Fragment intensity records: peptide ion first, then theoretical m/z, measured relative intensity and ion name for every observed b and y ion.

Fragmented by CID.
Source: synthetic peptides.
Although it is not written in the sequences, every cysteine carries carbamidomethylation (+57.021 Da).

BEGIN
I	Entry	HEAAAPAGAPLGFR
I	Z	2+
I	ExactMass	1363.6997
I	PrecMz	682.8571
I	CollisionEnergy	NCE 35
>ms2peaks
- m/z = 267.109; int = 10; assignment = b2
- m/z = 322.187; int = 1; assignment = y2
- m/z = 338.146; int = 6; assignment = b3
- m/z = 353.169; int = 3; assignment = b8++
- m/z = 359.206; int = 4; assignment = y7++
- m/z = 379.209; int = 3; assignment = y3
- m/z = 409.183; int = 15; assignment = b4
- m/z = 437.214; int = 8; assignment = b10++
- m/z = 443.251; int = 3; assignment = y9++
- m/z = 480.220; int = 58; assignment = b5
- m/z = 492.293; int = 33; assignment = y4
- m/z = 514.288; int = 2; assignment = y11++
- m/z = 522.267; int = 3; assignment = b12++
- m/z = 577.273; int = 8; assignment = b6
- m/z = 589.346; int = 16; assignment = y5
- m/z = 614.328; int = 4; assignment = y13++
- m/z = 648.310; int = 8; assignment = b7
- m/z = 660.383; int = 22; assignment = y6
- m/z = 705.331; int = 3; assignment = b8
- m/z = 717.404; int = 9; assignment = y7
- m/z = 776.369; int = 10; assignment = b9
- m/z = 788.441; int = 6; assignment = y8
- m/z = 873.421; int = 6; assignment = b10
- m/z = 885.494; int = 100; assignment = y9
- m/z = 956.531; int = 18; assignment = y10
- m/z = 986.505; int = 1; assignment = b11
- m/z = 1027.568; int = 18; assignment = y11
- m/z = 1043.527; int = 1; assignment = b12
- m/z = 1098.605; int = 26; assignment = y12
- m/z = 1190.595; int = 4; assignment = b13
- m/z = 1227.648; int = 6; assignment = y13
END

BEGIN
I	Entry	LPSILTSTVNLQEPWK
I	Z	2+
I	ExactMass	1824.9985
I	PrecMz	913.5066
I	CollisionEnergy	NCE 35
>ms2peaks
- m/z = 298.176; int = 8; assignment = b3
- m/z = 333.192; int = 4; assignment = y2
- m/z = 411.260; int = 15; assignment = b4
- m/z = 430.245; int = 44; assignment = y3
- m/z = 507.274; int = 1; assignment = y8++
- m/z = 524.344; int = 15; assignment = b5
- m/z = 559.287; int = 28; assignment = y4
- m/z = 601.314; int = 1; assignment = y10++
- m/z = 625.392; int = 10; assignment = b6
- m/z = 651.838; int = 1; assignment = y11++
- m/z = 687.346; int = 24; assignment = y5
- m/z = 708.380; int = 1; assignment = y12++
- m/z = 712.424; int = 5; assignment = b7
- m/z = 764.922; int = 2; assignment = y13++
- m/z = 800.430; int = 18; assignment = y6
- m/z = 808.438; int = 1; assignment = y14++
- m/z = 813.472; int = 4; assignment = b8
- m/z = 856.965; int = 19; assignment = y15++
- m/z = 912.540; int = 1; assignment = b9
- m/z = 914.473; int = 1; assignment = y7
- m/z = 1013.541; int = 43; assignment = y8
- m/z = 1026.583; int = 7; assignment = b10
- m/z = 1114.589; int = 41; assignment = y9
- m/z = 1139.667; int = 10; assignment = b11
- m/z = 1201.621; int = 69; assignment = y10
- m/z = 1267.726; int = 24; assignment = b12
- m/z = 1302.669; int = 100; assignment = y11
- m/z = 1396.768; int = 26; assignment = b13
- m/z = 1415.753; int = 46; assignment = y12
- m/z = 1493.821; int = 2; assignment = b14
- m/z = 1528.837; int = 6; assignment = y13
- m/z = 1615.869; int = 9; assignment = y14
- m/z = 1679.900; int = 3; assignment = b15
- m/z = 1712.922; int = 1; assignment = y15
END

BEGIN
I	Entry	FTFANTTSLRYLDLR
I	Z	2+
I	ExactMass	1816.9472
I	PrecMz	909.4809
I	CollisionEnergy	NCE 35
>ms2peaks
- m/z = 288.203; int = 35; assignment = y2
- m/z = 396.192; int = 1; assignment = b3
- m/z = 403.230; int = 1; assignment = y3
- m/z = 467.229; int = 1; assignment = b4
- m/z = 516.314; int = 1; assignment = y4
- m/z = 518.301; int = 1; assignment = y8++
- m/z = 570.296; int = 1; assignment = b10++
- m/z = 581.272; int = 1; assignment = b5
- m/z = 619.349; int = 1; assignment = y10++
- m/z = 651.828; int = 1; assignment = b11++
- m/z = 676.370; int = 1; assignment = y11++
- m/z = 679.377; int = 2; assignment = y5
- m/z = 682.320; int = 1; assignment = b6
- m/z = 708.370; int = 1; assignment = b12++
- m/z = 765.883; int = 1; assignment = b13++
- m/z = 783.367; int = 1; assignment = b7
- m/z = 785.423; int = 1; assignment = y13++
- m/z = 822.425; int = 1; assignment = b14++
- m/z = 835.478; int = 1; assignment = y6
- m/z = 835.947; int = 1; assignment = y14++
- m/z = 870.399; int = 1; assignment = b8
- m/z = 948.562; int = 1; assignment = y7
- m/z = 983.483; int = 1; assignment = b9
- m/z = 1035.595; int = 1; assignment = y8
- m/z = 1136.642; int = 1; assignment = y9
- m/z = 1139.584; int = 2; assignment = b10
- m/z = 1237.690; int = 1; assignment = y10
- m/z = 1302.648; int = 1; assignment = b11
- m/z = 1351.733; int = 1; assignment = y11
- m/z = 1415.732; int = 1; assignment = b12
- m/z = 1422.770; int = 1; assignment = y12
- m/z = 1530.759; int = 100; assignment = b13
- m/z = 1569.838; int = 1; assignment = y13
- m/z = 1643.843; int = 2; assignment = b14
- m/z = 1670.886; int = 1; assignment = y14
END

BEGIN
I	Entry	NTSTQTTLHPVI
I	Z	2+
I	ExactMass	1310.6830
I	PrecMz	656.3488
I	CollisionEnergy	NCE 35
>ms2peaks
- m/z = 216.098; int = 11; assignment = b2
- m/z = 231.170; int = 1; assignment = y2
- m/z = 303.130; int = 2; assignment = b3
- m/z = 328.223; int = 20; assignment = y3
- m/z = 340.211; int = 1; assignment = y6++
- m/z = 390.734; int = 1; assignment = y7++
- m/z = 404.178; int = 3; assignment = b4
- m/z = 454.764; int = 4; assignment = y8++
- m/z = 465.282; int = 22; assignment = y4
- m/z = 532.236; int = 11; assignment = b5
- m/z = 541.267; int = 2; assignment = b10++
- m/z = 548.803; int = 6; assignment = y10++
- m/z = 578.366; int = 11; assignment = y5
- m/z = 590.801; int = 100; assignment = b11++
- m/z = 599.327; int = 13; assignment = y11++
- m/z = 679.414; int = 28; assignment = y6
- m/z = 734.332; int = 3; assignment = b7
- m/z = 780.461; int = 24; assignment = y7
- m/z = 847.416; int = 9; assignment = b8
- m/z = 908.520; int = 17; assignment = y8
- m/z = 984.474; int = 37; assignment = b9
- m/z = 1009.568; int = 21; assignment = y9
- m/z = 1096.600; int = 38; assignment = y10
- m/z = 1180.596; int = 3; assignment = b11
- m/z = 1197.647; int = 1; assignment = y11
END

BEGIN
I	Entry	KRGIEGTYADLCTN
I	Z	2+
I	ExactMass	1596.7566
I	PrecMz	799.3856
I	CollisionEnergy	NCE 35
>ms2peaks
- m/z = 234.108; int = 1; assignment = y2
- m/z = 285.203; int = 5; assignment = b2
- m/z = 342.225; int = 5; assignment = b3
- m/z = 394.139; int = 16; assignment = y3
- m/z = 453.246; int = 2; assignment = b8++
- m/z = 455.309; int = 11; assignment = b4
- m/z = 488.764; int = 1; assignment = b9++
- m/z = 507.223; int = 13; assignment = y4
- m/z = 546.278; int = 15; assignment = b10++
- m/z = 584.352; int = 26; assignment = b5
- m/z = 602.820; int = 13; assignment = b11++
- m/z = 622.250; int = 6; assignment = y5
- m/z = 641.373; int = 12; assignment = b6
- m/z = 682.835; int = 35; assignment = b12++
- m/z = 693.287; int = 20; assignment = y6
- m/z = 733.359; int = 100; assignment = b13++
- m/z = 735.338; int = 24; assignment = y13++
- m/z = 742.421; int = 28; assignment = b7
- m/z = 856.351; int = 5; assignment = y7
- m/z = 905.484; int = 40; assignment = b8
- m/z = 957.398; int = 3; assignment = y8
- m/z = 976.521; int = 24; assignment = b9
- m/z = 1014.420; int = 8; assignment = y9
- m/z = 1091.548; int = 99; assignment = b10
- m/z = 1143.462; int = 4; assignment = y10
- m/z = 1204.632; int = 48; assignment = b11
- m/z = 1256.546; int = 2; assignment = y11
- m/z = 1313.568; int = 3; assignment = y12
- m/z = 1364.663; int = 2; assignment = b12
- m/z = 1465.710; int = 1; assignment = b13
- m/z = 1469.669; int = 5; assignment = y13
END

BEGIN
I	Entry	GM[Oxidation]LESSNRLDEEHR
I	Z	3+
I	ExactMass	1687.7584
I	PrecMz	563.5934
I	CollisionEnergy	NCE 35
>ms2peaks
- m/z = 156.593; int = 1; assignment = y2++
- m/z = 175.119; int = 1; assignment = y1
- m/z = 205.064; int = 7; assignment = b2
- m/z = 221.114; int = 1; assignment = y3++
- m/z = 285.635; int = 1; assignment = y4++
- m/z = 312.178; int = 2; assignment = y2
- m/z = 318.148; int = 4; assignment = b3
- m/z = 343.149; int = 1; assignment = y5++
- m/z = 399.691; int = 1; assignment = y6++
- m/z = 441.220; int = 1; assignment = y3
- m/z = 446.203; int = 1; assignment = b8++
- m/z = 447.191; int = 3; assignment = b4
- m/z = 477.741; int = 2; assignment = y7++
- m/z = 502.745; int = 2; assignment = b9++
- m/z = 534.223; int = 1; assignment = b5
- m/z = 534.763; int = 2; assignment = y8++
- m/z = 570.263; int = 1; assignment = y4
- m/z = 578.279; int = 5; assignment = y9++
- m/z = 621.795; int = 28; assignment = y10++
- m/z = 624.780; int = 1; assignment = b11++
- m/z = 685.290; int = 3; assignment = y5
- m/z = 686.316; int = 48; assignment = y11++
- m/z = 689.301; int = 1; assignment = b12++
- m/z = 735.298; int = 1; assignment = b7
- m/z = 742.858; int = 100; assignment = y12++
- m/z = 757.831; int = 1; assignment = b13++
- m/z = 798.374; int = 1; assignment = y6
- m/z = 816.376; int = 1; assignment = y13++
- m/z = 891.399; int = 1; assignment = b8
- m/z = 954.475; int = 1; assignment = y7
- m/z = 1004.483; int = 1; assignment = b9
- m/z = 1068.518; int = 1; assignment = y8
- m/z = 1119.510; int = 1; assignment = b10
- m/z = 1242.582; int = 1; assignment = y10
- m/z = 1377.595; int = 1; assignment = b12
END

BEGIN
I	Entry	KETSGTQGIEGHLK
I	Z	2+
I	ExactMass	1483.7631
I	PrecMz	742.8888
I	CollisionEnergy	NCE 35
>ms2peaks
- m/z = 258.145; int = 6; assignment = b2
- m/z = 260.197; int = 8; assignment = y2
- m/z = 359.193; int = 4; assignment = b3
- m/z = 377.216; int = 1; assignment = y7++
- m/z = 395.190; int = 1; assignment = b8++
- m/z = 397.256; int = 5; assignment = y3
- m/z = 441.246; int = 2; assignment = y8++
- m/z = 446.225; int = 3; assignment = b4
- m/z = 454.277; int = 33; assignment = y4
- m/z = 491.769; int = 1; assignment = y9++
- m/z = 503.246; int = 3; assignment = b5
- m/z = 516.254; int = 1; assignment = b10++
- m/z = 520.280; int = 4; assignment = y10++
- m/z = 563.796; int = 6; assignment = y11++
- m/z = 583.320; int = 28; assignment = y5
- m/z = 604.294; int = 20; assignment = b6
- m/z = 613.294; int = 58; assignment = b12++
- m/z = 614.320; int = 32; assignment = y12++
- m/z = 669.836; int = 100; assignment = b13++
- m/z = 678.841; int = 44; assignment = y13++
- m/z = 696.404; int = 7; assignment = y6
- m/z = 732.352; int = 8; assignment = b7
- m/z = 753.425; int = 32; assignment = y7
- m/z = 789.374; int = 3; assignment = b8
- m/z = 881.484; int = 12; assignment = y8
- m/z = 902.458; int = 16; assignment = b9
- m/z = 982.532; int = 13; assignment = y9
- m/z = 1031.500; int = 32; assignment = b10
- m/z = 1039.553; int = 24; assignment = y10
- m/z = 1088.522; int = 9; assignment = b11
- m/z = 1126.585; int = 25; assignment = y11
- m/z = 1225.581; int = 19; assignment = b12
- m/z = 1227.633; int = 48; assignment = y12
- m/z = 1338.665; int = 10; assignment = b13
- m/z = 1356.675; int = 18; assignment = y13
END